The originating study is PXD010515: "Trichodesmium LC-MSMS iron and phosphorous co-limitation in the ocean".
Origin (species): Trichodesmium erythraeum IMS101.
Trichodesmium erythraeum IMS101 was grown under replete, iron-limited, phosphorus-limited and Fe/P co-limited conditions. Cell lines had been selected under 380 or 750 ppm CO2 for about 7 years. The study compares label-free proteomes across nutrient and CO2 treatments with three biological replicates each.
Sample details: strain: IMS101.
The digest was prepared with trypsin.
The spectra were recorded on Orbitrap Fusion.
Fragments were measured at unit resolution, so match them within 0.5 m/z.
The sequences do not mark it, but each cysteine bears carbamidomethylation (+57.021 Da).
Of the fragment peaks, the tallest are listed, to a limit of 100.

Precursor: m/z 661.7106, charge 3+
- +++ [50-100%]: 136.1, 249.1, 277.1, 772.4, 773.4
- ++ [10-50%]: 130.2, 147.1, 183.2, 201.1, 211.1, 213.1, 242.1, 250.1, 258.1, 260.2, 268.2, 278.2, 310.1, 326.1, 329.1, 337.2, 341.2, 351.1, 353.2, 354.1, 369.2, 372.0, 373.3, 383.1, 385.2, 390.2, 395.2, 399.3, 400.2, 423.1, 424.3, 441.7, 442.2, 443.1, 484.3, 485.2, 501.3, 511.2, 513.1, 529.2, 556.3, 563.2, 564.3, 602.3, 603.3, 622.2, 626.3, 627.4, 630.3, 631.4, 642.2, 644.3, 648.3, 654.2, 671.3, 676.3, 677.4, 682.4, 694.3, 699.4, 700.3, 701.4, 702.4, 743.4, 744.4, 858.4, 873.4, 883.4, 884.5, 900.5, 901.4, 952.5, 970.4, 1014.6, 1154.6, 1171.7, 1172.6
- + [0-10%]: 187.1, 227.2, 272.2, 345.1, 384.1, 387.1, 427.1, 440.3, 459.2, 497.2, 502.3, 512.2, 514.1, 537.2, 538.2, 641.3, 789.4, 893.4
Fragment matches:
y1 +K	147.1
y2 +I	260.2
y3 +L	373.3
y4 +Q	501.3
y5 +E	630.3
y6 +A	701.4
y7 +A	772.4
y8 +Q	900.5
y11 +GTL	1171.7
b2 +YL	277.1
b3 +L	390.2
b5 +PD	602.3
b6 +P	699.4
b9 +IGT	970.4
y2-H2O	242.1
y4-NH3	484.3
y8-NH3	883.4
b9-H2O	952.5
a2	249.1
Imm-Y	136.1
y6+i	702.4
y8-NH3+i	884.5
y8+i	901.4
First choice: YLLPDPIGTLQAAEQLIK [99%]
Modifications: none | Elemental formula: C92H151N21O27 | Theoretical neutral mass: 1982.1088 Da | Mass error: +0.6 ppm | Matched intensity: 36% | Bond coverage: 14 of 17 | Precursor neutral mass: 1982.110 Da | Stretches of unproven order: Y1-L2, P4-D5, G8-T9